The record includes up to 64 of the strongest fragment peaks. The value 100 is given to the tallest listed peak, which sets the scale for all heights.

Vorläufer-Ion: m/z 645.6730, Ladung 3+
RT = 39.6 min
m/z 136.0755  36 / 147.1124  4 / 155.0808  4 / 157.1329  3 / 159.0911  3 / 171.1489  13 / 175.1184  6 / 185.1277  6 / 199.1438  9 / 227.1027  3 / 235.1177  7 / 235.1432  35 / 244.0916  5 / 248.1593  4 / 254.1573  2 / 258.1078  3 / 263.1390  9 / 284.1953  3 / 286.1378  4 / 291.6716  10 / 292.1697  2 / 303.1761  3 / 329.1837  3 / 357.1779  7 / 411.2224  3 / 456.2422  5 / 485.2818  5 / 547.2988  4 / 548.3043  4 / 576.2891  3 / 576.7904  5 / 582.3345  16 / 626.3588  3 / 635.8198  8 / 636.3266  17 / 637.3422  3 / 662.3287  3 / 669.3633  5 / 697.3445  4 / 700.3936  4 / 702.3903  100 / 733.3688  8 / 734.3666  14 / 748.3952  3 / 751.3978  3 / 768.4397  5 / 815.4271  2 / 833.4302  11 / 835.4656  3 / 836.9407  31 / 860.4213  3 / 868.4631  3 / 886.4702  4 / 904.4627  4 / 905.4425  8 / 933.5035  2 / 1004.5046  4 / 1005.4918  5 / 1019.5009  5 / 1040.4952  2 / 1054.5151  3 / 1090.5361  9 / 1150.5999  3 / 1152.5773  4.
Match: YVGPDPRPLGDVSPGVPRG
Estimated probability: 90%
Formula: C86H135N25O26; Precursor error: -2.0 ppm; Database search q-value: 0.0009; From protein: Putative citrate synthase 2 (FRAAL0109, Q0RUF1); Protein's organism: Frankia alni; Residues whose order the peaks leave open: G3-D5, P6-D11, G15-G19
Assignments:
y5 485.2818
y6 582.3345
y6++ 291.6716
y7 669.3633
y8 768.4397
y14++ 702.3903
y17++ 836.9407
y18++ 886.4702
b2 263.1390
a2 235.1432
a3 292.1697
internal GP 155.0808
internal LGD 286.1378
immonium Y 136.0755

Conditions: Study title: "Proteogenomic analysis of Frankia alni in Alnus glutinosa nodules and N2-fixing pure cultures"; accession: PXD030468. Sampled organism(s): Frankia alni. Proteogenomic comparison of the nitrogen-fixing actinobacterium Frankia alni in symbiosis (Alnus glutinosa root nodules, 21 days after inoculation) with nitrogen-replete pure cultures grown on propionate and ammonium. Proteins were quantified by spectral counting to find those more or less abundant in nodules. Sample conditions: strain: ACN14a. Enzymatic digestion was performed using trypsin. The instrument was Q Exactive HF.